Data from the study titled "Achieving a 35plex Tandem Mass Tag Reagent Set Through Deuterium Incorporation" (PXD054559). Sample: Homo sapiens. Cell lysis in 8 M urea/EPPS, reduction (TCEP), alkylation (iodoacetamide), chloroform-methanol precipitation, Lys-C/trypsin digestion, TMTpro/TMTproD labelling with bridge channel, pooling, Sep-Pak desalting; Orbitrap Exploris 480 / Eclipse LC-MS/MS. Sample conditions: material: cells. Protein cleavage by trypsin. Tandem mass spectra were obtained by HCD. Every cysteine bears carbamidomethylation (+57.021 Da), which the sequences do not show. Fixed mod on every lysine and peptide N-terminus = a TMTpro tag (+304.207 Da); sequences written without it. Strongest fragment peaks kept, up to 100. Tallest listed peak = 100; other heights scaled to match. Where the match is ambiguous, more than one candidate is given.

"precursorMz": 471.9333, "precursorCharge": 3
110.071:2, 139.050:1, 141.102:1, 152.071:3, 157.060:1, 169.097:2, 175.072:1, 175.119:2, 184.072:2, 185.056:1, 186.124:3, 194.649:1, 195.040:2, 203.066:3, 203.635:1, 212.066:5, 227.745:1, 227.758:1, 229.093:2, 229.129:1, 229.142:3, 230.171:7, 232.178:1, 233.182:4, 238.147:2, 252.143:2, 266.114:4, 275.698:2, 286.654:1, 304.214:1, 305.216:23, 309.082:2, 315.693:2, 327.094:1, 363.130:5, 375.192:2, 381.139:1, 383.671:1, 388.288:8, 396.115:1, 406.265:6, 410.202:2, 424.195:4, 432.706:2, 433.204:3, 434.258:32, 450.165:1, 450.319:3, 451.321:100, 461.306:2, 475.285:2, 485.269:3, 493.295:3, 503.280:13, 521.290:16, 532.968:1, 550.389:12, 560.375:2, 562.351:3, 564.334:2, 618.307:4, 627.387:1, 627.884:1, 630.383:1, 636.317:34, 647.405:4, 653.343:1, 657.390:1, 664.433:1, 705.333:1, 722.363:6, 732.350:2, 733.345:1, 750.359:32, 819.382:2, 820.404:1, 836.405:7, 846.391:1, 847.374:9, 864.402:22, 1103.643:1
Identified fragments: y1 +K at 451.321, y2 +V at 550.389, y2++ at 275.698, y3 +N at 664.433, b1 +E at 434.258, b2 +S at 521.290, b3 +D at 636.317, b4 +N at 750.359, b5 +N at 864.402, y3-NH3 at 647.405, b2-H2O at 503.280, b3-H2O at 618.307, b4-H2O at 732.350, b5-H2O at 846.391, b5-NH3 at 847.374, a1 at 406.265, a2 at 493.295, a4 at 722.363, a5 at 836.405, internal SD-CO at 175.072, internal SD-H2O at 185.056, internal SD at 203.066, internal NN at 229.093, tag ion at 305.216
Putative peptide: ESDNNVK [confident, 99%]
PTMs: only the fixed ones
Molecular formula: C47[13C]14H102N12[15N]4O21
Calculated mass: 1412.7757 Da
Error: +1.7 ppm